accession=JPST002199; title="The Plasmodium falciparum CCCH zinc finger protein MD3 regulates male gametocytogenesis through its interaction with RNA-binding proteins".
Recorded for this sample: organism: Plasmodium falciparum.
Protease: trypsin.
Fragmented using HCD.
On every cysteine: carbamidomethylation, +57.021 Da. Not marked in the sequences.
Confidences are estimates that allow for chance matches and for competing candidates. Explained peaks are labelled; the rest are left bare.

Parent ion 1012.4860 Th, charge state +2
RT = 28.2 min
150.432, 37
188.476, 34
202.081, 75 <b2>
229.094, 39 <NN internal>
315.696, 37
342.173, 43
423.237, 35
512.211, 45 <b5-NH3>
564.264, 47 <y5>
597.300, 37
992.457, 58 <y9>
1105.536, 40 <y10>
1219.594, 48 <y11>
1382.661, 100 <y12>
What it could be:
1. SNVNNIYNINNSINDSTK 0.90
PTMs: none | Molecular formula: C83H134N26O33 | Error: -1.6 ppm | Matched intensity: 67% | Bonds covered: 6 of 17 | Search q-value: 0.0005 | Residues the ladder does not order: S1-N2, V3-I6, N10-I13, N14-K18